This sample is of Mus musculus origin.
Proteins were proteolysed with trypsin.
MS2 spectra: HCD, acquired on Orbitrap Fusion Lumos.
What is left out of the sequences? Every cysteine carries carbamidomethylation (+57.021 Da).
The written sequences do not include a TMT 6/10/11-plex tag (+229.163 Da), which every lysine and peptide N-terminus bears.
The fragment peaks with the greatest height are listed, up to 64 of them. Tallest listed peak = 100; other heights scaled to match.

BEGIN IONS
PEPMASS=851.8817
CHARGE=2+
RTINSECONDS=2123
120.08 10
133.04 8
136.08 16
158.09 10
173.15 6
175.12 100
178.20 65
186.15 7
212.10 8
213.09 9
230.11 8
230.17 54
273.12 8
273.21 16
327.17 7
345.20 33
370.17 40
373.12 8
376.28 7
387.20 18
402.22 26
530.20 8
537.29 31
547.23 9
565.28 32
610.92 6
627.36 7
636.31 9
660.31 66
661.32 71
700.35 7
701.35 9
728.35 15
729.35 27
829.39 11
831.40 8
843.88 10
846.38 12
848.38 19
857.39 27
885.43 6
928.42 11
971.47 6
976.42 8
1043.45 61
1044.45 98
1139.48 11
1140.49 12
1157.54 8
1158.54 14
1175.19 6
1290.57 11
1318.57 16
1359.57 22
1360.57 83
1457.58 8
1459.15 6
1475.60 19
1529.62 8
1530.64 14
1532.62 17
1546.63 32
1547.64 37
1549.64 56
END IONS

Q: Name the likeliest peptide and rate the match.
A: DGYYEADLCPDR (0.99)

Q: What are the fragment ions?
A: [(133.04, "imm(C(cam))"), (136.08, "imm(Y)"), (158.09, "y_1-NH3"), (175.12, "y_1"), (230.17, "intact tag"), (273.12, "y_2-NH3"), (345.20, "b_1"), (370.17, "y_3-NH3"), (373.12, "int. CPD"), (387.20, "y_3"), (402.22, "b_2"), (530.20, "y_4-NH3"), (537.29, "a_3"), (547.23, "y_4"), (565.28, "b_3"), (660.31, "y_5"), (700.35, "a_4"), (728.35, "b_4"), (829.39, "a_5"), (846.38, "y_7"), (857.39, "b_5"), (928.42, "b_6"), (1043.45, "b_7")]